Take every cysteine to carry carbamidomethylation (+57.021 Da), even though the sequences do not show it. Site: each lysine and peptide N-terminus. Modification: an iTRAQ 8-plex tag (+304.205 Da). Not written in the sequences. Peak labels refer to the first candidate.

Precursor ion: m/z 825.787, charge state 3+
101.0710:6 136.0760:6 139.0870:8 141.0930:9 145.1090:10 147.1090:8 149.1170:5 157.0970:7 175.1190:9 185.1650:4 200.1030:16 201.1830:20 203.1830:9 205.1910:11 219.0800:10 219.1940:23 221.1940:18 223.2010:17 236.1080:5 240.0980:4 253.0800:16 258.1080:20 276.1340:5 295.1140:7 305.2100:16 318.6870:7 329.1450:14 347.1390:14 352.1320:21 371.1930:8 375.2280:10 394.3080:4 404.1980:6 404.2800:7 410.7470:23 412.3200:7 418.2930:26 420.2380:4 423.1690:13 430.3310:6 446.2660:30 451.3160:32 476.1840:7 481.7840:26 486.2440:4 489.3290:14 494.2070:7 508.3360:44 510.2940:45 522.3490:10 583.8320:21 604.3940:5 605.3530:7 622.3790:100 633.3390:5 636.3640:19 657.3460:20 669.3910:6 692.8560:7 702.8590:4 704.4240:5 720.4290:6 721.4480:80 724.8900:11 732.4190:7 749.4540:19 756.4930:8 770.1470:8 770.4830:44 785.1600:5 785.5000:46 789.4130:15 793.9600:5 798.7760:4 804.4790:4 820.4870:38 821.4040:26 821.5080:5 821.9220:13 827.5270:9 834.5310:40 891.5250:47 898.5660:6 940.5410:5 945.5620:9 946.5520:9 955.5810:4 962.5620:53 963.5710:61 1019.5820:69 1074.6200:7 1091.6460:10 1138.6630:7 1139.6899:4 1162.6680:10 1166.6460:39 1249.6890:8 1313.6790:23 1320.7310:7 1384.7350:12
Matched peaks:
- y1 +K, 451.32
- y2 +G, 508.34
- y3 +N, 622.38
- y4 +V, 721.45
- y5 +L, 834.53
- y6 +E, 963.57
- y7 +Q, 1091.65
- y8 +A, 1162.67
- b1 +L, 418.29
- b2 +A, 489.33
- b3 +M[Oxidation], 636.36
- b4 +L, 749.45
- b5 +A, 820.49
- b6 +A, 891.53
- b7 +A, 962.56
- b8 +G, 1019.58
- b9 +F, 1166.65
- b10 +M[Oxidation], 1313.68
- b11 +A, 1384.74
- y3-NH3, 605.35
- y4-NH3, 704.42
- y6-H2O, 945.56
- y6-NH3, 946.55
- b5-CH4SO, 756.49
- b6-CH4SO, 827.53
- b7-CH4SO, 898.57
- b8-CH4SO, 955.58
- b10-CH4SO, 1249.69
- b11-CH4SO, 1320.73
- int. AQ, 200.10
- int. AM[Oxidation], 219.08
- int. QE-H2O, 240.10
- int. QE, 258.11
- int. AGF, 276.13
- int. AQE, 329.15
- int. M[Oxidation]AQ, 347.14
- int. GFM[Oxidation], 352.13
- int. QEL, 371.19
- int. AGFM[Oxidation], 423.17
- int. FM[Oxidation]AQ, 494.21
- Imm-Q, 101.07
- intact tag, 305.21
Assignment: LAM[Oxidation]LAAAGFM[Oxidation]AQELVNGK - almost certain, 99%
Modifications: oxidation on M3 and oxidation on M10 | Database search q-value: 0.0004

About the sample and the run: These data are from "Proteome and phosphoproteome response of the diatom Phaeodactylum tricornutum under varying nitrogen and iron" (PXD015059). The sample was sourced from Phaeodactylum tricornutum. Recorded for this sample: material: cells. Digestion: trypsin. Which instrument? LTQ Orbitrap Velos.